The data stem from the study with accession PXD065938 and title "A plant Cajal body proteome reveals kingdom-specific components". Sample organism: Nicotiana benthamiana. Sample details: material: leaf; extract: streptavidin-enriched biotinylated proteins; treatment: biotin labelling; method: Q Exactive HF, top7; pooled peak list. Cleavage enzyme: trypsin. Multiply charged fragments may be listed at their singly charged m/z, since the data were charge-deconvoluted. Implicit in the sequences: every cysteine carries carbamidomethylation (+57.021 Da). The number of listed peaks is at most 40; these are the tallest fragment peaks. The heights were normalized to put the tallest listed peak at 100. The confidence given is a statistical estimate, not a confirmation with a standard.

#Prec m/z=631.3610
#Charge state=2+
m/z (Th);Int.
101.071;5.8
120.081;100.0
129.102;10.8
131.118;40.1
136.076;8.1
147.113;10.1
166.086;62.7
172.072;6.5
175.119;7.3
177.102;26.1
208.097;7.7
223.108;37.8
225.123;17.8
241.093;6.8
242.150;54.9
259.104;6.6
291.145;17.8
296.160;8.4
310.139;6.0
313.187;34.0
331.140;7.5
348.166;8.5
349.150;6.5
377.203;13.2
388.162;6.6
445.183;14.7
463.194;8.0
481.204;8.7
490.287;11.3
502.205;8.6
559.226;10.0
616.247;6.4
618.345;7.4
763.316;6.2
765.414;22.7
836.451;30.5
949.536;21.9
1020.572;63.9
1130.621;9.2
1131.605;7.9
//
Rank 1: LQALAFQLTEK
Match confidence: 99%
PTMs: none
Theoretical neutral mass: 1260.7078 Da
Error: -0.3 ppm
Share of listed intensity explained: 57%
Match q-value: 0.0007
Order not shown by the fragments: L1-Q2, T9-E10
Annotation: 147.113 = y1+, 377.203 = y3+, 490.287 = y4+, 618.345 = y5+, 765.414 = y6+, 836.451 = y7+, 949.536 = y8+, 1020.572 = y9+, 242.150 = b2+, 313.187 = b3+, 129.102 = y1-H2O+, 1130.621 = y10-H2O+, 1131.605 = y10-NH3+, 225.123 = b2-NH3+, 296.160 = b3-NH3+, 101.071 = immonium Q, 120.081 = immonium F